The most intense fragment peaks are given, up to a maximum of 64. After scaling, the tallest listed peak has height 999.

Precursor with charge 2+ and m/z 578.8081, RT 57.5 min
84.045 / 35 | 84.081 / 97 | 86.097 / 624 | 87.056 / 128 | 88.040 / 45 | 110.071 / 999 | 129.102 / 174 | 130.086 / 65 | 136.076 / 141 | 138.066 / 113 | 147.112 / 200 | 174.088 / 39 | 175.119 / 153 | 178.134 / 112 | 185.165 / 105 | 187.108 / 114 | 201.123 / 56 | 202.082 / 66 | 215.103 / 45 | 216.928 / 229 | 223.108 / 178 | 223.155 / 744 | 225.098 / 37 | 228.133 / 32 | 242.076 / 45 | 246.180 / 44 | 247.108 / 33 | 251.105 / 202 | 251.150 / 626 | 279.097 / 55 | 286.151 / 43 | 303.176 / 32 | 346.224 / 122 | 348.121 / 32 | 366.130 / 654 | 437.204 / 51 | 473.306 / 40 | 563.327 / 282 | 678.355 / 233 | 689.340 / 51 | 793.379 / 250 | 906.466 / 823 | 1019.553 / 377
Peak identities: 110.071 = imm. H, 906.466 = y7, 223.155 = a2, 251.150 = b2, 86.097 = imm. L/I, 1019.553 = y8, 563.327 = y4, 793.379 = y6, 678.355 = y5, 175.119 = y1, 346.224 = b3-H2O, 88.040 = imm. D, 286.151 = y2-NH3, 84.045 = imm. Q-NH3, 303.176 = y2
Suggested sequence: HLIDDFIQR
How sure: 0.99
Modified residues: none | Formula: C52H81N15O15 | Calculated monoisotopic mass: 1155.6037 Da | Intensity explained: 63% | Backbone bonds with an ion: 7 of 8 | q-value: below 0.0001

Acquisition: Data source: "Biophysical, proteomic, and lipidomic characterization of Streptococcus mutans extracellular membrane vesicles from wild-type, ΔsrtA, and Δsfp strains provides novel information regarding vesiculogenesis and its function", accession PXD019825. The sample was taken from Streptococcus mutans serotype C. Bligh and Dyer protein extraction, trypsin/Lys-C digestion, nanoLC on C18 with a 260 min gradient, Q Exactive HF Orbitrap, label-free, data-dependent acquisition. Experimental condition: material: cytoplasmic membrane; medium: Terleckyj defined medium; genotype: sfp deletion. Peptides were generated by digestion with trypsin. Mass spectrometer: Q Exactive HF.